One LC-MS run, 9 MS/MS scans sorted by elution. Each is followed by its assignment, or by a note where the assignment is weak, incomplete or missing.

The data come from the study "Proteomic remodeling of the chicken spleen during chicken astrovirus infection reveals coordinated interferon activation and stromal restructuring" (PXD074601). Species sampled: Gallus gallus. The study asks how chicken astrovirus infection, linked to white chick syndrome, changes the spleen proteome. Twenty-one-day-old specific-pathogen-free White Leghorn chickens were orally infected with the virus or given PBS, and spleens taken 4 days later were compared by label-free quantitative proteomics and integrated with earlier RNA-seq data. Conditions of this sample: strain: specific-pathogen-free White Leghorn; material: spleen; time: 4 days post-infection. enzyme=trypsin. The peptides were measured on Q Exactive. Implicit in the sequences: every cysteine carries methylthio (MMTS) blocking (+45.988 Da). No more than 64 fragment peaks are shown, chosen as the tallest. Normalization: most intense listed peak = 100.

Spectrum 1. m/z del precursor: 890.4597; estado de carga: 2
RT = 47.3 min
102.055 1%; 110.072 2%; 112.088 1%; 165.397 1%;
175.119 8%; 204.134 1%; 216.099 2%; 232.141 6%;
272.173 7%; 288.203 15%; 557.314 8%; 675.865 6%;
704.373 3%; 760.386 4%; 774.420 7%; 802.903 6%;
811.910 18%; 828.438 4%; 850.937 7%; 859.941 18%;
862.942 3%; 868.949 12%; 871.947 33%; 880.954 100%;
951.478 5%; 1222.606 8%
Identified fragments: [(175.119, "y1 +R"), (272.173, "y2 +P"), (557.314, "y4 +ER"), (828.438, "y6 +RD"), (704.373, "y11²⁺"), (951.478, "b8"), (1222.606, "b10 +RD"), (802.903, "b13²⁺ +ERP"), (760.386, "y12-NH3²⁺"), (102.055, "a1"), (880.954, "precursor-H2O²⁺"), (110.072, "immonium H"), (112.088, "immonium R-NH3")]
Possible sequences: {"ELEILHTDRDERPR at M+1": "75%", "something else": "25%"}
Neutral mass: 1778.905 Da (M+1 peak)

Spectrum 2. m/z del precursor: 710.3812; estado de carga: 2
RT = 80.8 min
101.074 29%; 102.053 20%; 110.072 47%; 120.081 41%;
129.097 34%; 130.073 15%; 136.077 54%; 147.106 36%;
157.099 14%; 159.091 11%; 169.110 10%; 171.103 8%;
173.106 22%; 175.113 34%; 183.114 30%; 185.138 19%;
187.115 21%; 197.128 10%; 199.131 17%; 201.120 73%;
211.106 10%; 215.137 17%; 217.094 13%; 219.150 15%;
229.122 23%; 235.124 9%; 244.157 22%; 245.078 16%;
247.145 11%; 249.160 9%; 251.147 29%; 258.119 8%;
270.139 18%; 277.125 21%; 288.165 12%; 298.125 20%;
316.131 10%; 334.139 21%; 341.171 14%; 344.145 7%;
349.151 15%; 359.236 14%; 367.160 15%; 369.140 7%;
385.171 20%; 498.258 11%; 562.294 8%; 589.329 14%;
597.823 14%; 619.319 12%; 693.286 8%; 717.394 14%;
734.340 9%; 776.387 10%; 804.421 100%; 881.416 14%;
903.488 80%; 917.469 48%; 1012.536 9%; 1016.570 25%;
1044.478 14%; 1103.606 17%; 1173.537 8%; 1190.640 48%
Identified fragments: [(359.236, "y3 +ALR"), (589.329, "y5 +TE"), (717.394, "y6 +Q"), (804.421, "y7 +S"), (903.488, "y8 +V"), (1016.570, "y9 +L"), (1103.606, "y10 +S"), (1190.640, "y11 +S"), (229.122, "b2 +EV"), (211.106, "b2-H2O"), (385.171, "b4-H2O"), (498.258, "b5-H2O"), (102.053, "a1"), (201.120, "a2")]
Possible sequences: {"EVSSLVSQTEALR at M+1": "99%"}
Mods: none
Chemical formula: C59H103N17O23
Species: Gallus gallus
Neutral mass: 1418.748 Da (M+1 peak)

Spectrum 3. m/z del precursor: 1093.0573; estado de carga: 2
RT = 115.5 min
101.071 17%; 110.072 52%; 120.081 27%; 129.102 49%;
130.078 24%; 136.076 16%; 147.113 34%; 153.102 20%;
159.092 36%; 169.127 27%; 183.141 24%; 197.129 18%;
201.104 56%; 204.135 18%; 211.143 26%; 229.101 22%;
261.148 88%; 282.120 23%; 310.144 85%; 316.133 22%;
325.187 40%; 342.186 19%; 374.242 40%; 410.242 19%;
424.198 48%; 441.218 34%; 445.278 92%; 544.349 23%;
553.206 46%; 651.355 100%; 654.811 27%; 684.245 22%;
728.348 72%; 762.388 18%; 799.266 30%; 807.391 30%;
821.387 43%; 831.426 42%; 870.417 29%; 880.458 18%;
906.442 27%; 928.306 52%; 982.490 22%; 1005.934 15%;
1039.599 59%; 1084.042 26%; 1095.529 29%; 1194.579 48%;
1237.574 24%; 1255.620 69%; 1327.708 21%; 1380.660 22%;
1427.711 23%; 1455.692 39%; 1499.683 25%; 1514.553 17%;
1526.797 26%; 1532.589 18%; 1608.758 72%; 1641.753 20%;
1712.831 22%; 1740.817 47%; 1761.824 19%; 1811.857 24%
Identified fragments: [(147.113, "y1 +K"), (204.135, "y2 +G"), (374.242, "y4 +LG"), (445.278, "y5 +A"), (544.349, "y6 +V"), (197.129, "b2 +PV"), (325.187, "b3 +Q"), (982.490, "b9"), (1194.579, "b11 +PD"), (654.811, "b12²⁺ +N"), (1455.692, "b13 +F"), (728.348, "b13²⁺"), (1641.753, "b14 +W"), (821.387, "b14²⁺"), (1740.817, "b15 +V"), (1811.857, "b16 +A"), (906.442, "b16²⁺"), (129.102, "y1-H2O"), (1084.042, "precursor-H2O²⁺"), (101.071, "immonium Q"), (120.081, "immonium F"), (159.092, "immonium W")]
Possible sequences: {"PVQVSEGREPDNFWVALGGK": "99%"}
Mods: none
Chemical formula: C98H149N27O30
Precursor mass error: +1.7 ppm
Species: Gallus gallus
Neutral mass: 2184.100 Da

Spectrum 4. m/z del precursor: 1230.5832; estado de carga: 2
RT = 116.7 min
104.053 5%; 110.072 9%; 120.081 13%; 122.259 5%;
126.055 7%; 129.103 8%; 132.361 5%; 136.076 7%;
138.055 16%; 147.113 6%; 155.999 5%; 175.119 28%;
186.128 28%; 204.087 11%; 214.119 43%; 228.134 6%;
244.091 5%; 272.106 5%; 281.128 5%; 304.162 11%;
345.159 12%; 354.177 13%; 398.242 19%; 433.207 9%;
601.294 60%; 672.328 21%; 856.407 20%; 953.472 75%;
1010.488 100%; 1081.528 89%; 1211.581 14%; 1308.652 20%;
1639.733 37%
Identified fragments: [(175.119, "y1 +R"), (304.162, "y2 +E"), (433.207, "y3 +E"), (601.294, "y5 +PA"), (672.328, "y6 +A"), (856.407, "y8 +PS"), (953.472, "y9 +P"), (1010.488, "y10 +G"), (1081.528, "y11 +A"), (1308.652, "y13 +QV"), (214.119, "b2 +NV"), (345.159, "b3 +M"), (228.134, "internal QV"), (244.091, "internal DQ"), (104.053, "immonium M"), (120.081, "immonium F")]
Possible sequences: {"NVMSAFGLTDDQVAGPPSAPAEER at M+1": "99%"}
Mods: none
Chemical formula: C104H163N29O38S
Species: Gallus gallus
Neutral mass: 2459.152 Da (M+1 peak)

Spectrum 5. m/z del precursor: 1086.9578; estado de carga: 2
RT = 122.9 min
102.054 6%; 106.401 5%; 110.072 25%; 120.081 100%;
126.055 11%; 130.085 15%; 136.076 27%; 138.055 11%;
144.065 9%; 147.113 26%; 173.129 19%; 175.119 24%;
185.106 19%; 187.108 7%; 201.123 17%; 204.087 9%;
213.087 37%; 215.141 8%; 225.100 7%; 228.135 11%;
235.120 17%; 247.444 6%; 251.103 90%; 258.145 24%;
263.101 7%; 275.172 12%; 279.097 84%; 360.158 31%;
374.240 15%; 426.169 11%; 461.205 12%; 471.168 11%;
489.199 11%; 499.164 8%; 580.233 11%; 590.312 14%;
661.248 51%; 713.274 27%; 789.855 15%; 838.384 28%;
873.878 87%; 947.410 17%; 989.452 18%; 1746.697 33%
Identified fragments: [(147.113, "y1 +K"), (275.172, "y2 +Q"), (374.240, "y3 +V"), (590.312, "y5 +TD"), (989.452, "y8 +HCL"), (873.878, "y15²⁺"), (947.410, "y16²⁺ +F"), (279.097, "b2 +DY"), (426.169, "b3 +F"), (130.085, "y1-NH3"), (258.145, "y2-NH3"), (251.103, "a2"), (213.087, "internal PD"), (215.141, "internal LT"), (228.135, "internal VQ"), (235.120, "internal PH"), (263.101, "internal DF"), (360.158, "internal FPD"), (489.199, "internal PDFE"), (661.248, "internal PDFEGD"), (713.274, "internal PHCLTD"), (102.054, "immonium E"), (110.072, "immonium H"), (120.081, "immonium F"), (136.076, "immonium Y")]
Possible sequences: {"DYFPDFEGDPHCLTDVQK at M+1": "90%"}
Mods: only the fixed ones
Chemical formula: C96H134N22O32S2
Species: Gallus gallus
Neutral mass: 2171.901 Da (M+1 peak)

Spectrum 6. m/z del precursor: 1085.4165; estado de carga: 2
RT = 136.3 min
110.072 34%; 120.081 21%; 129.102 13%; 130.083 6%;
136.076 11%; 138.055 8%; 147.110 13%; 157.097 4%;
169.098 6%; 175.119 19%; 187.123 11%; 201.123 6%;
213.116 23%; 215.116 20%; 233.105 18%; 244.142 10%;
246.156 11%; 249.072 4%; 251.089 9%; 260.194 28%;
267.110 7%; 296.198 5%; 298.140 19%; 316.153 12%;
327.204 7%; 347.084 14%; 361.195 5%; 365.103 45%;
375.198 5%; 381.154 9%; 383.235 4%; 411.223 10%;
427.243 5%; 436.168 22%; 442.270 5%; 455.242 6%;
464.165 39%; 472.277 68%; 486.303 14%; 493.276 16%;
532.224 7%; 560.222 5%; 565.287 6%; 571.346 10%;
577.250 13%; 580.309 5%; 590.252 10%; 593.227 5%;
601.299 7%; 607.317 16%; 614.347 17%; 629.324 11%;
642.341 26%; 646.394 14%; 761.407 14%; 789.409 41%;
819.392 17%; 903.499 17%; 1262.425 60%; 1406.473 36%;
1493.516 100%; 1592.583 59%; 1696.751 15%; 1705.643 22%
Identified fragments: [(175.119, "y1 +R"), (246.156, "y2 +A"), (375.198, "y3 +E"), (1262.425, "y10"), (1406.473, "y12 +GS"), (1493.516, "y13 +S"), (1592.583, "y14 +V"), (1705.643, "y15 +L"), (464.165, "b4"), (577.250, "b5 +L"), (347.084, "b3-H2O"), (560.222, "b5-NH3"), (436.168, "a4"), (327.204, "internal NVL"), (120.081, "immonium F")]
Possible sequences: {"CTNVLVSGSPFCCSEEEAR at M+1": "90%"}
Mods: only the fixed ones
Chemical formula: C85H137N23O31S6
Species: Gallus gallus
Neutral mass: 2168.818 Da (M+1 peak)

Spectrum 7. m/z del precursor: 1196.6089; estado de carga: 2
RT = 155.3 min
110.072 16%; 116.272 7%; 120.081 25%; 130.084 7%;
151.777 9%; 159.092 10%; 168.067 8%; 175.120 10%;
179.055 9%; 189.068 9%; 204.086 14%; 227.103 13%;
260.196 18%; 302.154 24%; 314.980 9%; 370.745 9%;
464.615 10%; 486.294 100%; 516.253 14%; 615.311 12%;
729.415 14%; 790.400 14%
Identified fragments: [(260.196, "y2 +LK"), (486.294, "y4 +PE"), (729.415, "y7 +SGV"), (189.068, "b2 +MG"), (302.154, "b3 +I"), (516.253, "b5 +VD"), (615.311, "b6 +V"), (130.084, "y1-NH3"), (227.103, "internal PE"), (120.081, "immonium F")]
Possible sequences: {"MGIVDVFTN(deam)QADLSGISGVPELK at M+1": "70%", "MGIVDVFTNQ(deam)ADLSGISGVPELK at M+1": "15%", "something else": "15%"}
Species: Gallus gallus
Neutral mass: 2391.203 Da (M+1 peak)

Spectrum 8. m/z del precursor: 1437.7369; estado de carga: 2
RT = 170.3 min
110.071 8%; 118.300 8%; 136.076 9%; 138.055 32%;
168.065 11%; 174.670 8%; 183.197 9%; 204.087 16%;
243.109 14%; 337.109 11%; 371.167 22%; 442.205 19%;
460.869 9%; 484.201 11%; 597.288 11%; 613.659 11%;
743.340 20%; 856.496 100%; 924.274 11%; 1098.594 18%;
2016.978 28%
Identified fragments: [(856.496, "y8"), (1098.594, "y10 +LE"), (243.109, "b2 +NQ"), (371.167, "b3 +Q"), (442.205, "b4 +A"), (743.340, "b7 +TEA"), (2016.978, "b18")]
Possible sequences: {"NQQATEAITVCTQVLQLEPTNVNALK at M+2": "60%", "something else": "40%"}
Neutral mass: 2873.459 Da (M+2 peak)

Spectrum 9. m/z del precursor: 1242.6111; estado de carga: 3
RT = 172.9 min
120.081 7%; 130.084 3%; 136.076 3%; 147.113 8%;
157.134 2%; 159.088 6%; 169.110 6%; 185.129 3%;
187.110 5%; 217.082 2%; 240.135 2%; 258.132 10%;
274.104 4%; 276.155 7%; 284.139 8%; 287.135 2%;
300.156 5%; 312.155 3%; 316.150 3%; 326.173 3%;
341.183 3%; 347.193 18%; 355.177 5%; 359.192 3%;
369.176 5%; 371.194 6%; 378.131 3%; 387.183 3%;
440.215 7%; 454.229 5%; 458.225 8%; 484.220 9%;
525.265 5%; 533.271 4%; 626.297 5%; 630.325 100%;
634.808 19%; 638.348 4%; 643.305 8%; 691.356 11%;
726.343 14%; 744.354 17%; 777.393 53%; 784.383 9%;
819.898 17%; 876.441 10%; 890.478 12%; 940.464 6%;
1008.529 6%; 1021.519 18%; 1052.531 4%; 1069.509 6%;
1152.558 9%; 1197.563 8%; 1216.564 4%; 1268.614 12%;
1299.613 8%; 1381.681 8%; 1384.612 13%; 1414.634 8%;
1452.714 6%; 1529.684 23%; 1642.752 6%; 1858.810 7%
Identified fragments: [(147.113, "y1 +K"), (276.155, "y2 +E"), (347.193, "y3 +A"), (533.271, "y4 +W"), (630.325, "y5 +P"), (777.393, "y6 +F"), (890.478, "y7 +L"), (1021.519, "y8 +M"), (217.082, "b2 +ES"), (274.104, "b3 +G"), (387.183, "b4 +L"), (458.225, "b5 +A"), (643.305, "b7 +GQ"), (744.354, "b8 +T"), (940.464, "b10 +PV"), (1069.509, "b11 +E"), (1197.563, "b12 +Q"), (1268.614, "b13 +A"), (1381.681, "b14 +L"), (130.084, "y1-NH3"), (258.132, "y4-H2O²⁺"), (369.176, "b4-H2O"), (440.215, "b5-H2O"), (726.343, "b8-H2O"), (359.192, "a4"), (157.134, "internal LA-CO"), (185.129, "internal LA"), (284.139, "internal PW"), (287.135, "internal GQT"), (300.156, "internal LAD"), (316.150, "internal VDT"), (326.173, "internal PVE"), (355.177, "internal PWA"), (371.194, "internal ALAD"), (378.131, "internal DDF"), (454.229, "internal PVEQ"), (484.220, "internal PWAE"), (525.265, "internal PVEQA"), (638.348, "internal PVEQAL"), (120.081, "immonium F")]
Possible sequences: {"ESGLAGQTPVEQALADAIVDTIDDFM(ox)MLFPWAEK at M+1": "75%", "ESGLAGQTP(ox)VEQALADAIVDTIDDFMMLFPWAEK at M+1": "10%"}
Species: Gallus gallus
Neutral mass: 3724.811 Da (M+1 peak)